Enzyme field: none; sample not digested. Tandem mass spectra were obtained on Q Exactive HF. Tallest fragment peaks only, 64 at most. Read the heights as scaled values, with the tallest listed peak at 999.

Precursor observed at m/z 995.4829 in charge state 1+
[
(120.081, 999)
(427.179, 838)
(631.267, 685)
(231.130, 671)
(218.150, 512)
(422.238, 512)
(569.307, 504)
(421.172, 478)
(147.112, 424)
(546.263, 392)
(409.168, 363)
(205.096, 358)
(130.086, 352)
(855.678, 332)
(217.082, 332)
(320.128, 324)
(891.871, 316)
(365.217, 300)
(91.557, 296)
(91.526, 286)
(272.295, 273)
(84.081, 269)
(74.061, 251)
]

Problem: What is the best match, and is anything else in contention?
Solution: [Gln->pyro-Glu]-QVTDFGFAK
Posterior probability: 0.99

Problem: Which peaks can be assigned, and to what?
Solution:
- Imm-T, 74.061
- Imm-K-NH3, 84.081
- Imm-F, 120.081
- y_1, 147.112
- FG internal, 205.096
- TD internal, 217.082
- y_2, 218.150
- y_3, 365.217
- b_4-H2O, 409.168
- TDFG internal, 421.172
- y_4, 422.238
- b_4, 427.179
- y_5, 569.307
- b_6, 631.267

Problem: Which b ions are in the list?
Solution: b4 and b6.

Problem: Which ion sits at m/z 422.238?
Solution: Peak m/z 422.238 -> y_4: the last 4 residues (GFAK), charge 1+.

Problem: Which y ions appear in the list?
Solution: y1, y2, y3, y4 and y5.

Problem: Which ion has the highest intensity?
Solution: It is Imm-F at m/z 120.081: the immonium ion of phenylalanine.